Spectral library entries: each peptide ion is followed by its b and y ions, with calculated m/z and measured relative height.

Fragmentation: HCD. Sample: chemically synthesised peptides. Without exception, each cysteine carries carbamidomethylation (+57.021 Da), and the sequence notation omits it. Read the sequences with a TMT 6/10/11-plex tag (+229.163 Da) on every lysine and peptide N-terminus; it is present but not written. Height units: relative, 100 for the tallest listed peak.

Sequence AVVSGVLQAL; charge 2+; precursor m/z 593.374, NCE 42
132.102	12	y1
203.139	6	y2
301.207	14	b1
400.276	28	b2
499.344	20	b3
586.376	16	b4
643.398	100	b5
742.466	75	b6
855.550	12	b7
983.609	1	b8

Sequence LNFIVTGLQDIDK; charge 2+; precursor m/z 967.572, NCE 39
343.254	36	b1
376.276	100	y1
457.297	53	b2
491.303	24	y2
604.366	93	b3
717.450	53	b4
719.414	13	y4
816.518	30	b5
847.472	9	y5
917.566	11	b6
960.556	5	y6
974.587	10	b7
1017.578	14	y7
1087.671	6	b8
1118.625	19	y8
1215.730	2	b9
1217.694	15	y9
1330.778	13	y10
1443.841	1	b11
1477.846	2	y11
1558.868	3	b12
1591.889	3	y12

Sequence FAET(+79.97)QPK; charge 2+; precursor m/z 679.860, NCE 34
376.276	34	y1
377.239	31	b1
448.276	21	b2
473.328	100	y2
577.318	31	b3
601.387	20	y3
982.481	3	y6

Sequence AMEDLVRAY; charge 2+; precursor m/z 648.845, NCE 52
182.081	10	y1
253.118	3	y2
301.207	28	b1
409.219	5	y3
432.248	18	b2
508.288	2	y4
561.290	19	b3
621.372	11	y5
676.317	100	b4
736.399	1	y6
789.401	7	b5
888.470	2	b6

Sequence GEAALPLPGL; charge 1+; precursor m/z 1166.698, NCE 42
189.123	1	y2
286.176	21	y3
287.192	8	b1
416.234	56	b2
487.271	97	b3
558.308	100	b4
671.393	20	b5
768.445	2	b6

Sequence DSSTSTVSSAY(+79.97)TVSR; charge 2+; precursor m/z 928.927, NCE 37
175.119	68	y1
262.151	41	y2
345.197	100	b1
361.219	14	y3
432.229	38	b2
462.267	16	y4
519.261	39	b3
620.309	34	b4
705.297	9	y5
707.341	27	b5
776.334	11	y6
808.389	46	b6
863.366	17	y7
907.457	63	b7
950.398	41	y8
994.489	18	b8
1049.466	9	y9
1081.521	12	b9
1150.514	10	y10
1152.558	10	b10
1237.546	13	y11
1338.594	5	y12
1395.588	4	b11
1425.626	5	y13
1496.635	5	b12
1512.658	19	y14
1682.736	7	b14